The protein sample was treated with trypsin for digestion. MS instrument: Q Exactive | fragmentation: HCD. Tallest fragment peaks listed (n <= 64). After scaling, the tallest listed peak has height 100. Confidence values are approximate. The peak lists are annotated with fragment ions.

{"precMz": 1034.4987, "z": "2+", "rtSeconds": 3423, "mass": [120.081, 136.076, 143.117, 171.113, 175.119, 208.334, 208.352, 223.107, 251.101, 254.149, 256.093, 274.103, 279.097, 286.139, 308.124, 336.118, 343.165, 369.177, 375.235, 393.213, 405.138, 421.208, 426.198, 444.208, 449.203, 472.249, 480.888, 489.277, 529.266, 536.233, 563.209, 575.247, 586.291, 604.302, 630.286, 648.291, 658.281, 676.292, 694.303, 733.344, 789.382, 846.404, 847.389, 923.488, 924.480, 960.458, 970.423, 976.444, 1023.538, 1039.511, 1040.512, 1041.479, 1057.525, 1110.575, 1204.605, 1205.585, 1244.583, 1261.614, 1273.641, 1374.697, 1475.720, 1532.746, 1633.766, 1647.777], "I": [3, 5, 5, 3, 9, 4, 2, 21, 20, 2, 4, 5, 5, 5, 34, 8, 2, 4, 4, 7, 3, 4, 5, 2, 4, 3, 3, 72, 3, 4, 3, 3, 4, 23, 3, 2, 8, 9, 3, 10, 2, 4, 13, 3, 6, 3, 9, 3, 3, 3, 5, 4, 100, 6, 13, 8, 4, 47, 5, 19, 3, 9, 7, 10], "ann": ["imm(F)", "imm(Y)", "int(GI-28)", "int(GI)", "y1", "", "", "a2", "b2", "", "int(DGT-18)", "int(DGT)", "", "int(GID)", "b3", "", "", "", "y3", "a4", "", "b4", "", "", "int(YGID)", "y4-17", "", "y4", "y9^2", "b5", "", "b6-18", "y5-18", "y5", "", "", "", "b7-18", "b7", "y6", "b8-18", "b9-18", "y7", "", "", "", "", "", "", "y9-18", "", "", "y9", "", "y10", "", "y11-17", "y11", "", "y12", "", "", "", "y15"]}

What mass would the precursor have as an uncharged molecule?
Multiplying (m/z − 1.00728) by 2 gives a neutral mass of 2066.983 Da.

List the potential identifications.
SYGIDGTLGFPINEN[Deamidated]NSLR
Estimated probability: 0.98

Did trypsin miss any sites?
None were missed.

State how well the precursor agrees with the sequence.
Calculated m/z: 1034.5027; error: -3.9 ppm.

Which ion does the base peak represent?
The ion at m/z 1057.525 is y9, corresponding to the last 9 residues (PINENNSLR), charge 1+.